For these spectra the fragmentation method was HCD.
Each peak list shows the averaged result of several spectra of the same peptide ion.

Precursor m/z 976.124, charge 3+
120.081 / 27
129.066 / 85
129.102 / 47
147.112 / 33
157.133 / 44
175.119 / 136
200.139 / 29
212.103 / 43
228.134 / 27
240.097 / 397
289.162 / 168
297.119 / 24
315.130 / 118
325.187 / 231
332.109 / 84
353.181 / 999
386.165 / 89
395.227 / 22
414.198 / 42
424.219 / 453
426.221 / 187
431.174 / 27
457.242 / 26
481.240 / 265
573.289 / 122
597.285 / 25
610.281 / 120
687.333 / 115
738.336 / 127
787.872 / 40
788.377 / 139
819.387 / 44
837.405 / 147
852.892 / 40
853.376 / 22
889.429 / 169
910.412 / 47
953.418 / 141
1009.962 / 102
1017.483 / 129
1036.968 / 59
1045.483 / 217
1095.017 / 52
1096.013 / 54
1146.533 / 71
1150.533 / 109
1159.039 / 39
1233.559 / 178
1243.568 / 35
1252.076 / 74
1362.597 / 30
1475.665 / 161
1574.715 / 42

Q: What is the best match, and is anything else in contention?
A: Q[Gln->pyro-Glu]QLAGEQVALSDEVNQSEQTTNFHNR, 0.99

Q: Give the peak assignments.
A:
imm(F): 120.08
int AG: 129.07
y1: 175.12
int QV-CO: 200.14
a2: 212.10
int QV: 228.13
b2: 240.10
y2: 289.16
int GEQ-H2O: 297.12
int GEQ: 315.13
a3: 325.19
int SDE: 332.11
b3: 353.18
int AGEQ: 386.17
int GEQV: 414.20
b4: 424.22
y3: 426.22
int SDEV: 431.17
b5: 481.24
y4: 573.29
b6: 610.28
y5: 687.33
b7: 738.34
y13++: 787.87
y6: 788.38
b8: 837.41
y7: 889.43
y16++: 953.42
y17++: 1009.96
y8: 1017.48
y18-NH3++: 1036.97
y18++: 1045.48
y19++: 1095.02
y9: 1146.53
y20-NH3++: 1150.53
y20++: 1159.04
y10: 1233.56
y22-NH3++: 1243.57
y22++: 1252.08
y12: 1475.67
y13: 1574.72

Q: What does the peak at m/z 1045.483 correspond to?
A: m/z 1045.483 is y18++: the last 18 residues (ALSDEVNQSEQTTNFHNR), charge 2+.

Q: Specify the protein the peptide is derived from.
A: Glutaminase 1 (glsA1, P77454), residues 144 to 169.

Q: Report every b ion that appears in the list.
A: b2, b3, b4, b5, b6, b7 and b8.